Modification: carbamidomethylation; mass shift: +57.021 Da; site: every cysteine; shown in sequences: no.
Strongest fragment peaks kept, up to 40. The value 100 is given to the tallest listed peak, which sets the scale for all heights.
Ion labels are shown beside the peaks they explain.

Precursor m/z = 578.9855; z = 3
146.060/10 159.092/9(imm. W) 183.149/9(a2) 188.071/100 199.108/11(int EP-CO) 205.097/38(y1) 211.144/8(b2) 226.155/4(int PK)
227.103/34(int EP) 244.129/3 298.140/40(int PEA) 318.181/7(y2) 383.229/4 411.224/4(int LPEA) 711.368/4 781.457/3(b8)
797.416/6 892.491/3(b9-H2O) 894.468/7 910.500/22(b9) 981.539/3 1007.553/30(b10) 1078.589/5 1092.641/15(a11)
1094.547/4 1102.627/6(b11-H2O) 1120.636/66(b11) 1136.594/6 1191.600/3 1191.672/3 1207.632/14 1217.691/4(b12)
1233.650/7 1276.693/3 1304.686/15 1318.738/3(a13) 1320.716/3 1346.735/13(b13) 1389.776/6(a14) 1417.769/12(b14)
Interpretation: LPKAKGGEEPLPEAIW (very strong, 99%)
PTMs: none
Monoisotopic mass: 1733.9352 Da
Cleavages seen: 9 of 15
From protein: Probable citrate synthase, mitochondrial (cts-1, P34575)
Location: 107-122
Species: Caenorhabditis elegans
Residues the ladder does not order: L1-P2, K3-E8

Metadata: The sample comes from Caenorhabditis elegans. Sample conditions: strain: syp-4::ha(ie29); gfp::cosa-1(meIs8); genotype: HA-tagged SYP-4, GFP-tagged COSA-1; material: meiotic nuclei from germline; time: young adult (48 hours after L1); medium: peptone-enriched nematode growth medium with E. coli OP50; treatment: bait: anti-HA antibody (SYP-4::HA); extract: anti-HA immunoprecipitation, in-gel digestion. Enzymatic digestion was performed using chymotrypsin.